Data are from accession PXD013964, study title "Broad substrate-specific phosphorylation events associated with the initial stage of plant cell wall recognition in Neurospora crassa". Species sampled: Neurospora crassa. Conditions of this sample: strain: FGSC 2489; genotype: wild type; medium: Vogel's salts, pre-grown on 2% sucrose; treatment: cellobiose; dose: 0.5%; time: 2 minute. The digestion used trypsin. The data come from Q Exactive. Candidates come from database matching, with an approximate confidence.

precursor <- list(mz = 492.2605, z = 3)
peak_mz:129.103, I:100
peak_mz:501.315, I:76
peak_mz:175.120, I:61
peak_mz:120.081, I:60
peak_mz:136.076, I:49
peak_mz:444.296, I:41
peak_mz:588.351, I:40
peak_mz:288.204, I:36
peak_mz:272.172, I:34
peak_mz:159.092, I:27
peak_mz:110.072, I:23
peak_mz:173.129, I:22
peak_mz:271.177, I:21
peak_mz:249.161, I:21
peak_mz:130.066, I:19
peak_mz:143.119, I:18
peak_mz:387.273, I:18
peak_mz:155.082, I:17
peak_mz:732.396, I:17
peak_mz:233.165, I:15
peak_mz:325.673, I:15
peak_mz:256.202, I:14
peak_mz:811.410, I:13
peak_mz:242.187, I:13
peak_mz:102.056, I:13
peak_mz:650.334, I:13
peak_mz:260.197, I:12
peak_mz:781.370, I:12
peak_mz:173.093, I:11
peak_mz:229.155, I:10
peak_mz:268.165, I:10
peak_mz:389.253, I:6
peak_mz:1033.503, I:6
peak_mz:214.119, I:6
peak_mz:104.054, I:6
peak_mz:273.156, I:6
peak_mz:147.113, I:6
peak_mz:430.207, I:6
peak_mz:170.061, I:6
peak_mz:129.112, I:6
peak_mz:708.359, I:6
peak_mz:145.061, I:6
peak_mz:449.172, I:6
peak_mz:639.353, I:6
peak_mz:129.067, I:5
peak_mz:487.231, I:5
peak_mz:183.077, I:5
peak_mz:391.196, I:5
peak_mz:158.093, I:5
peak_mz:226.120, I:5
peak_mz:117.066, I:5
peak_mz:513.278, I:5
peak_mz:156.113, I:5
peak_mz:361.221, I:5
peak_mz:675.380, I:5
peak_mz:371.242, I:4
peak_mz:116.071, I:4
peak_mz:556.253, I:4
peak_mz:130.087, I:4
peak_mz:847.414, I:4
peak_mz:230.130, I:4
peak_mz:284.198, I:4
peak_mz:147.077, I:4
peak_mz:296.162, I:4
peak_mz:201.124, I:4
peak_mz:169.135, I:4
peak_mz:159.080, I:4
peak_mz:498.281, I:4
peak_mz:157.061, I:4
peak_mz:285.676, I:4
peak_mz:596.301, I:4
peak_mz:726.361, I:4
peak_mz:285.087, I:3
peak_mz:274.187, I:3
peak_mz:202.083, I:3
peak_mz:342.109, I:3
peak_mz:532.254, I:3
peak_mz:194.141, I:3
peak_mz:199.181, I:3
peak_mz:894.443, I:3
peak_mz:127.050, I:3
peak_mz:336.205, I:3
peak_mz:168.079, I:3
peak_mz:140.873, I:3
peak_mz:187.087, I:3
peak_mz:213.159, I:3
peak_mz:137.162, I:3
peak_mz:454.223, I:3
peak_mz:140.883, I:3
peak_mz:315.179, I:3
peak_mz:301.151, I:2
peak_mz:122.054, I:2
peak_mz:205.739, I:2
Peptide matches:
- EAIKWDGSSGGVIR [near certain, 99%]
Formula: C64H103N19O21
Theoretical neutral mass: 1473.7576 Da
Precursor error: +1.4 ppm
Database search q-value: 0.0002
Protein match: Proteasome subunit beta (pcb-1, Q7S0Q9)
Measured neutral mass: 1473.760 Da
Order not shown by the fragments: E1-K4
Annotated peaks: 102.056 a1; 158.093 y1-NH3; 159.092 imm W; 173.093 a2; 175.120 y1; 183.077 b2-H2O; 194.141 y3++; 202.083 internal SGG; 214.119 internal GGV; 271.177 y2-NH3; 285.676 y6-H2O++; 288.204 y2; 296.162 b3-H2O; 301.151 internal SGGV; 387.273 y3; 430.207 internal KWD; 444.296 y4; 487.231 internal KWDG; 501.315 y5; 588.351 y6; 675.380 y7; 732.396 y8; 847.414 y9; 1033.503 y10